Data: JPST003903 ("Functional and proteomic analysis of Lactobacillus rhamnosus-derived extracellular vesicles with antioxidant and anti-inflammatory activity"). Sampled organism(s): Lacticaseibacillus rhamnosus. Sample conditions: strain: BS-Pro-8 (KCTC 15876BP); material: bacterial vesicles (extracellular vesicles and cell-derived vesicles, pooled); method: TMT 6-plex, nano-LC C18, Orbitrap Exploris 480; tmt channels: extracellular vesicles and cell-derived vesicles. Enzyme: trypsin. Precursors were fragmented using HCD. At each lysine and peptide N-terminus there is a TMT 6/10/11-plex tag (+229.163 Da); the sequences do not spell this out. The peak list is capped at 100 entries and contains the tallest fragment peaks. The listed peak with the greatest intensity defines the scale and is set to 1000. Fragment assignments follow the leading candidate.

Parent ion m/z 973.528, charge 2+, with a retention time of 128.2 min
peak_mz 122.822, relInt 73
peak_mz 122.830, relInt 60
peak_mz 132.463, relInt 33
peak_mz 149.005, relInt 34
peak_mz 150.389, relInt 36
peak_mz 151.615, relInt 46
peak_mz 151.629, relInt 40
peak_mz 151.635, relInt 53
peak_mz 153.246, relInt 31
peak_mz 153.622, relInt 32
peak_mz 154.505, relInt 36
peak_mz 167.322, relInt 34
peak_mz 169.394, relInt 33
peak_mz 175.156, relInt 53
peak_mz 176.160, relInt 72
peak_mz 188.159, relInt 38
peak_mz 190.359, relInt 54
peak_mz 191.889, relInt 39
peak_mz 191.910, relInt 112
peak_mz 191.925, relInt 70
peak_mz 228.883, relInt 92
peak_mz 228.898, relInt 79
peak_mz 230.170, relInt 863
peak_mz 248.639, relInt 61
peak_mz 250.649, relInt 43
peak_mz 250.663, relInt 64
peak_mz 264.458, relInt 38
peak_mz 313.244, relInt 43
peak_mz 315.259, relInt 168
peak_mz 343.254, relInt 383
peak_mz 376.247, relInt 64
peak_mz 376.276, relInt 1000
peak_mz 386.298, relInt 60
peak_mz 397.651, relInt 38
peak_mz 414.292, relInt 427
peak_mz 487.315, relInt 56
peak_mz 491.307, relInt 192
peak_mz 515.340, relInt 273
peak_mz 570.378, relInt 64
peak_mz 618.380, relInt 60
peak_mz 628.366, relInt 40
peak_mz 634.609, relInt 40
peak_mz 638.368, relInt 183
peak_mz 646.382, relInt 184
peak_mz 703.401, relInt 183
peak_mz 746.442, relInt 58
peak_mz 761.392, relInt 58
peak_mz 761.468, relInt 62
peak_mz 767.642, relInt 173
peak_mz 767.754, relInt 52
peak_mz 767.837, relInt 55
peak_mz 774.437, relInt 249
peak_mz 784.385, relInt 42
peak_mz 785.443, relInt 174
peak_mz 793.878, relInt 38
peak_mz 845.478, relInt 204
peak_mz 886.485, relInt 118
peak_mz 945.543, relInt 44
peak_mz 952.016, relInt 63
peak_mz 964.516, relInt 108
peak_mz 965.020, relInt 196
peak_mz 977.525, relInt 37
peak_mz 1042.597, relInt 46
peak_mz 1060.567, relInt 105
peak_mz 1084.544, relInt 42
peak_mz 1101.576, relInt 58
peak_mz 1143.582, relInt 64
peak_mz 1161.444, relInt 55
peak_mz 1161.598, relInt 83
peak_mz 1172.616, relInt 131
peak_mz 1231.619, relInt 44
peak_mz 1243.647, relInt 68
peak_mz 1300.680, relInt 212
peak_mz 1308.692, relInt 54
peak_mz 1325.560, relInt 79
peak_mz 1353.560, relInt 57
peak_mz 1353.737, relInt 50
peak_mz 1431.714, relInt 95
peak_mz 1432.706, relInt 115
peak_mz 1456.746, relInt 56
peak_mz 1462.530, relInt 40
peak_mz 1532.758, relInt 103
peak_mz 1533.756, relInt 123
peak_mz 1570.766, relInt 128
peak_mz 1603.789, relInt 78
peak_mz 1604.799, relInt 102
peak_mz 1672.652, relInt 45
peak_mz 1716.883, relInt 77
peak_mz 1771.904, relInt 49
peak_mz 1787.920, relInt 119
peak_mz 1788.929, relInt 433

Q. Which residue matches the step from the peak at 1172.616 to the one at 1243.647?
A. A gap of 71.031 fits alanine (A), residue mass 71.037.

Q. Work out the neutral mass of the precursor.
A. 1945.041 Da, the result of (m/z minus 1.00728) times 2.

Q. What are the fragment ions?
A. y1 +K = 376.276 | y2 +D = 491.307 | y3 +F = 638.368 | y4 +F = 785.443 | y5 +T = 886.485 | y7 +QS = 1101.576 | y8 +A = 1172.616 | y9 +A = 1243.647 | y10 +G = 1300.680 | y11 +M = 1431.714 | y12 +T = 1532.758 | y13 +A = 1603.789 | b1 +L = 343.254 | b2 +A = 414.292 | b3 +T = 515.340 | b4 +M = 646.382 | b5 +G = 703.401 | b6 +A = 774.437 | b7 +A = 845.478 | b9 +QS = 1060.567 | b10 +T = 1161.598 | b11 +F = 1308.692 | b13 +FD = 1570.766 | y7-NH3 = 1084.544 | y13-NH3^2 = 793.878 | b4-H2O = 628.366 | a1 = 315.259 | a2 = 386.298 | a6 = 746.442 | precursor-H2O^2 = 964.516 | precursor-NH3^2 = 965.020 | tag ion = 230.170 | y11 iso1 = 1432.706 | y12 iso1 = 1533.756 | y13 iso1 = 1604.799

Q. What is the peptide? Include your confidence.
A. LATMGAAQSTFFDK
Probability correct: 99%

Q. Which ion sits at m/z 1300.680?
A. Assignment for m/z 1300.680: y10, i.e. the last 10 residues (GAAQSTFFDK), charge 1+.

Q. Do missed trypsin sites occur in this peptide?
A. None.